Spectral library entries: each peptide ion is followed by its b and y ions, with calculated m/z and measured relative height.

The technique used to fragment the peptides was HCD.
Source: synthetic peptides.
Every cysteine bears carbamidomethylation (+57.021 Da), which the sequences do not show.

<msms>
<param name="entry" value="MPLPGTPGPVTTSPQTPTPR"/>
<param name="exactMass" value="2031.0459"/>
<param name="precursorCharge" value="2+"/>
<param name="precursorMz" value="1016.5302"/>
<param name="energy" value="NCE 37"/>
<mz>175.119 229.101 272.172 342.185 439.237 470.272 496.259 571.320 597.307 641.344 718.381 768.904 796.431 845.942 883.463 984.511 1085.559 1184.627 1281.680 1338.701 1435.754 1536.802 1593.823 1690.876 1803.960</mz>
<intensity>0.02 0.17 0.07 0.68 0.02 0.16 0.02 0.05 0.04 0.08 0.20 0.02 0.47 0.02 0.27 0.32 0.53 0.09 0.29 0.29 1.00 0.02 0.11 0.30 0.05</intensity>
<ion>"y1" "b2" "y2" "b3" "b4" "y4" "b5" "y5" "b6" "y12^2" "y14^2" "y15^2" "y7" "y17^2" "y8" "y9" "y10" "y11" "y12" "y13" "y14" "y15" "y16" "y17" "y18"</ion>
</msms>

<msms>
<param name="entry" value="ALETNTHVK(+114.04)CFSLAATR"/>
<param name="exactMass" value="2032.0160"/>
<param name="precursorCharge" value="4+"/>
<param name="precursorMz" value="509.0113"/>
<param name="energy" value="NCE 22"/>
<mz>185.128 209.624 266.166 276.167 314.171 347.204 383.216 418.241 463.232 501.573 531.325 539.268 540.275 573.958 584.301 616.972 618.357 633.835 654.667 708.340 751.856 765.425 808.398 809.910 860.433 925.456</mz>
<intensity>0.32 0.04 0.05 0.04 0.03 0.19 0.02 0.49 0.06 0.04 0.23 0.02 0.02 0.16 0.05 1.00 0.16 0.05 0.11 0.04 0.09 0.06 0.02 0.06 0.04 0.05</intensity>
<ion>"b2" "y4^2" "y5^2" "y2" "b3" "y3" "y7^2" "y4" "y8^2" "b12^3" "y5" "b13^3" "y13^3" "y14^3" "y9^2" "y15^3" "y6" "y10^2" "y16^3" "b11^2" "b12^2" "y7" "b13^2" "y13^2" "y14^2" "y8"</ion>
</msms>

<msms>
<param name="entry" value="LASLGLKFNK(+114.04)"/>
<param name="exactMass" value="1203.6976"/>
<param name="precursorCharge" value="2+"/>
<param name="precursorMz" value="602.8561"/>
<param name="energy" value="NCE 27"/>
<mz>185.128 261.156 272.160 375.199 385.245 410.737 442.266 467.279 510.795 522.267 546.314 555.350 650.362 683.445 763.446 820.468 830.513 933.552 944.556 1020.584 1091.621</mz>
<intensity>0.39 0.26 0.33 0.11 0.03 0.03 0.06 0.06 0.45 0.10 0.25 0.03 0.23 0.03 0.22 1.00 0.08 0.20 0.20 0.59 0.10</intensity>
<ion>"b2" "y1" "b3" "y2" "b4" "y6^2" "b5" "y7^2" "y8^2" "y3" "y9^2" "b6" "y4" "b7" "y5" "y6" "b8" "y7" "b9" "y8" "y9"</ion>
</msms>